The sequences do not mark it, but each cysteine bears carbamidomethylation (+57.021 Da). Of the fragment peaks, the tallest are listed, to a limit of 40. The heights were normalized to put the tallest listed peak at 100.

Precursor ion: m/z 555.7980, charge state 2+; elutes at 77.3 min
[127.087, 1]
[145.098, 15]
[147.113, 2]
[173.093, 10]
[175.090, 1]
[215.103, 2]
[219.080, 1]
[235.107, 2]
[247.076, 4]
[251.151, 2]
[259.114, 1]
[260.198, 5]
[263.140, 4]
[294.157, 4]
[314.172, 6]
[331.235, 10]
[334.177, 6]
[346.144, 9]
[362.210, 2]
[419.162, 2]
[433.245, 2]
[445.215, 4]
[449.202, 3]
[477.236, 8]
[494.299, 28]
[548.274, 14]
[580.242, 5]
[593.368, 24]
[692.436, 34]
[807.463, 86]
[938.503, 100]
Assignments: a2 at 145.098, y1 at 147.113, b2 at 173.093, internal DV at 215.103, internal MD-CO at 219.080, internal YA at 235.107, internal MD at 247.076, y2 at 260.198, internal VY at 263.140, internal DVV at 314.172, y3 at 331.235, internal VYA at 334.177, internal MDV at 346.144, internal VVY at 362.210, b4 at 419.162, internal VVYA at 433.245, internal MDVV at 445.215, internal DVVY at 477.236, y4 at 494.299, y5 at 593.368, y6 at 692.436, y7 at 807.463, y8 at 938.503
Best hit: TAMDVVYALK (confident, 99%)
Modifications: none
Monoisotopic mass: 1109.5791 Da
Bonds covered: 8 of 9
Protein match: Histone H4 (H4C1, P62805)
Position in protein: 83-92
Species: Homo sapiens
Neutral mass: 1109.581 Da
Order not shown by the fragments: T1-A2

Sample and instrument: Sample origin: Homo sapiens. Decellularized tissue sections; ECM enriched, solubilized in 8 M urea, reduced, alkylated, Lys-C and trypsin digested; label-free nanoUPLC-MS/MS (Orbitrap), Mascot search. Sample details: clinical group: ovarian cancer metastasis; extract: ECM enrichment, urea solubilization, trypsin digest. Peptides were produced with trypsin as the protease. The spectra were recorded on Q Exactive.